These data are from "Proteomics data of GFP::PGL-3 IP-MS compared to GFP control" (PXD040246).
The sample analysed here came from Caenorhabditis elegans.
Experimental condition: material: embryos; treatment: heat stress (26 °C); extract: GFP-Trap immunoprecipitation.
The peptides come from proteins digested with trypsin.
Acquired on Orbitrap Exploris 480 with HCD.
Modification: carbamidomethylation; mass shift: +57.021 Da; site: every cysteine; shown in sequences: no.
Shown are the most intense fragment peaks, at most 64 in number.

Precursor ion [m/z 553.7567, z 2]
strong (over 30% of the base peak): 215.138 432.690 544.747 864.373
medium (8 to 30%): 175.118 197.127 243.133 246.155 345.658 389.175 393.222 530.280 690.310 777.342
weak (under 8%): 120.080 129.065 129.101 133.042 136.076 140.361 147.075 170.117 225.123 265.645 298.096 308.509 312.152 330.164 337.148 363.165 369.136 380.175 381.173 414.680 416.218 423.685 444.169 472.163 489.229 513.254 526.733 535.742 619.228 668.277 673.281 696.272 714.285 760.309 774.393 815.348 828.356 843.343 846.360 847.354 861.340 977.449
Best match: EISSCHFAR [0.99]
Modifications: only the fixed ones; Chemical formula: C46H71N15O15S; Theoretical neutral mass: 1105.4975 Da; Error: +1.2 ppm; Intensity explained: 87%; Bond coverage: 8 of 8; Precursor neutral mass: 1105.499 Da; Cleavage: one end was not made by the enzyme
What each peak is:
175.118 y1
246.155 y2
393.222 y3
530.280 y4
265.645 y4++
690.310 y5
345.658 y5++
777.342 y6
389.175 y6++
864.373 y7
432.690 y7++
977.449 y8
489.229 y8++
243.133 b2
330.164 b3
714.285 b6
513.254 y4-NH3
673.281 y5-NH3
337.148 y5-NH3++
760.309 y6-NH3
846.360 y7-H2O
847.354 y7-NH3
423.685 y7-H2O++
225.123 b2-H2O
312.152 b3-H2O
696.272 b6-H2O
843.343 b7-H2O
215.138 a2
544.747 p-H2O++
298.096 int(CH)
120.080 F immonium
133.042 C(cam) immonium